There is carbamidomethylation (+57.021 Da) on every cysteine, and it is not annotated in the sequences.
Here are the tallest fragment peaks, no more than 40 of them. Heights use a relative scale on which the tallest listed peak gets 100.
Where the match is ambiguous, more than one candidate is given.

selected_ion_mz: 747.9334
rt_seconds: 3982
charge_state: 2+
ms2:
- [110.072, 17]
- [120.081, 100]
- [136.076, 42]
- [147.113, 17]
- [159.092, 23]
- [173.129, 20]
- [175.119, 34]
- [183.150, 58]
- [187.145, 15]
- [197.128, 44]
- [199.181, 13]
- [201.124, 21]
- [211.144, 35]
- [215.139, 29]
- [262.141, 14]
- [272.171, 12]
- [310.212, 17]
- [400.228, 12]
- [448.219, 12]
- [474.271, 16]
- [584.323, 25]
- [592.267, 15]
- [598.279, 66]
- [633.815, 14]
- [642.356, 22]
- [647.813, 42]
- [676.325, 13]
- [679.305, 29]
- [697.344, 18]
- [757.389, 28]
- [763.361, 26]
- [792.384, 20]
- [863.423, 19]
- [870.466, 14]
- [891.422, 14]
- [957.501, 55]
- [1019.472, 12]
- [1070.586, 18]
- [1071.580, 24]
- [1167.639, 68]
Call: ITLPLSLDLEQPR
Probability: 99%
Other candidates: none
Formula: C67H115N17O21
Calculated monoisotopic mass: 1493.8453 Da
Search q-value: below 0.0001
Peak assignments: 175.12 (y1), 187.15 (a2), 197.13 (b2-18), 215.14 (b2), 272.17 (y2), 310.21 (b3-18), 400.23 (y3), 584.32 (y10^2+), 642.36 (y5), 757.39 (y6), 870.47 (y7), 957.50 (y8), 1070.59 (y9), 1167.64 (y10)
Apparently also in the isolation window: SLTGHNHFVSDVVISSDGQFALSGSWDK [z=4] - 147.11 (y1), 201.12 (b2), 262.14 (y2), 448.22 (y3), 679.31 (y6), 792.38 (y7), 863.42 (y8)

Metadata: enzyme=trypsin. Fragmentation = HCD.